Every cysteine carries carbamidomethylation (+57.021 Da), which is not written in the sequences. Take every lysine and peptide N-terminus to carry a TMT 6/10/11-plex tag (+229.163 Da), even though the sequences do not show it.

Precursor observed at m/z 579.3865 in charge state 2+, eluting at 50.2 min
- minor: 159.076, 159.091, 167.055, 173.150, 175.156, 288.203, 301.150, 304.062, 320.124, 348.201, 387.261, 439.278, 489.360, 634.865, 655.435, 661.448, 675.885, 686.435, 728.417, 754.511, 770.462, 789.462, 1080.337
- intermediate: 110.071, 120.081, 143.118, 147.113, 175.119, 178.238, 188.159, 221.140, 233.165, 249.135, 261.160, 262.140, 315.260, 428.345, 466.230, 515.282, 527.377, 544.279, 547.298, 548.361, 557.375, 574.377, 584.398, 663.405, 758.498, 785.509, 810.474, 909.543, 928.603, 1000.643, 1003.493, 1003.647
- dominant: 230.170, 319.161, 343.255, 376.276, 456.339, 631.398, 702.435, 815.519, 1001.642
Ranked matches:
#1 LIAGPTK | fairly high, 95%
Mods: only the fixed ones
Chemical formula: C48[13C]8H98N10[15N]2O13
Calculated mass: 1156.7585 Da
Precursor error: -0.1 ppm
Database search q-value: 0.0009
Protein: Nicotinate phosphoribosyltransferase (NAPRT, A0ABI7VUL0)
Residues: 157-163
Protein's organism: Felis catus
Measured neutral mass: 1156.758 Da
Stretches of unproven order: P5-T6
Matched peaks:
m/z 230.170: cleaved tag
m/z 315.260: a1
m/z 343.255: b1
m/z 376.276: y1
m/z 428.345: a2
m/z 456.339: b2
m/z 527.377: b3
m/z 574.377: y3
m/z 584.398: b4
m/z 631.398: y4
m/z 702.435: y5
m/z 815.519: y6

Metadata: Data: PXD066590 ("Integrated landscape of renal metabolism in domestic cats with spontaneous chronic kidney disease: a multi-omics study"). The sample was obtained from Felis catus. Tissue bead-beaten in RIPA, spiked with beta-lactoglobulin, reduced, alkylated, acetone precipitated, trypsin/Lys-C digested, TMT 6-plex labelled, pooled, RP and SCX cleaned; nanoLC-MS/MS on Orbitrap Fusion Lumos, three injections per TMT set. Conditions of this sample: material: kidney medulla. Digestion enzyme: trypsin. Instrument = Orbitrap Fusion Lumos.